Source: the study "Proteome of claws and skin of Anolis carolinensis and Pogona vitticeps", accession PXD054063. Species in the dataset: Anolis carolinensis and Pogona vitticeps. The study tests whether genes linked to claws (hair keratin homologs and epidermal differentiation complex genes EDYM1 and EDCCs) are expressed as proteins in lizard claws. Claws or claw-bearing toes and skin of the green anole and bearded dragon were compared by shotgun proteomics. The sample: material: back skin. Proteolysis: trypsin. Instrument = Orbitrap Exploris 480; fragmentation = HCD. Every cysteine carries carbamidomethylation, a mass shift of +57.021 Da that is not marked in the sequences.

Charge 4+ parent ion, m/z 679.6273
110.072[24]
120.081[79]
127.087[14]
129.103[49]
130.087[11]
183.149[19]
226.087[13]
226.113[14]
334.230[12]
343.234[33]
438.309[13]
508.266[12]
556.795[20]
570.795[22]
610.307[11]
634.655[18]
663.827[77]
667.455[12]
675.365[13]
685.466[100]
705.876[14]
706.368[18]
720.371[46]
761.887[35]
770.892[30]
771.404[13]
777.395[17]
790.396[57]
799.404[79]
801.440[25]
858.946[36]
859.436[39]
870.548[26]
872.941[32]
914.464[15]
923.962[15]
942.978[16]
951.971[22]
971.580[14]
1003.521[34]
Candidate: LGIRDVFSDHADLTGFTGQPLKVTK
Conf.: 90%
Alternatives: -
Modifications: none | Molecular formula: C122H195N33O37 | Theoretical neutral mass: 2714.4392 Da | Precursor error: +15.1 ppm | Share of listed intensity explained: 74% | Cleavages seen: 10 of 24 | Source protein: Alpha-1-antiproteinase 2-like (LOC110090680, A0A6J0VH69)
Interpreted peaks:
110.072[24] <immonium H>
120.081[79] <immonium F>
127.087[14] <unassigned>
129.103[49] <y1-H2O>
130.087[11] <y1-NH3>
183.149[19] <unassigned>
226.087[13] <unassigned>
226.113[14] <unassigned>
334.230[12] <y6-H2O^2>
343.234[33] <y6^2>
438.309[13] <PLKV internal>
508.266[12] <unassigned>
556.795[20] <unassigned>
570.795[22] <b10^2>
610.307[11] <unassigned>
634.655[18] <unassigned>
663.827[77] <b12^2>
667.455[12] <y6-H2O>
675.365[13] <precursor-NH3^4>
685.466[100] <y6>
705.876[14] <unassigned>
706.368[18] <unassigned>
720.371[46] <b13^2>
761.887[35] <b14-H2O^2>
770.892[30] <b14^2>
771.404[13] <unassigned>
777.395[17] <unassigned>
790.396[57] <b15-H2O^2>
799.404[79] <b15^2>
801.440[25] <unassigned>
858.946[36] <unassigned>
859.436[39] <unassigned>
870.548[26] <y8>
872.941[32] <b16^2>
914.464[15] <b17-H2O^2>
923.962[15] <unassigned>
942.978[16] <b18-H2O^2>
951.971[22] <b18^2>
971.580[14] <y9>
1003.521[34] <b9>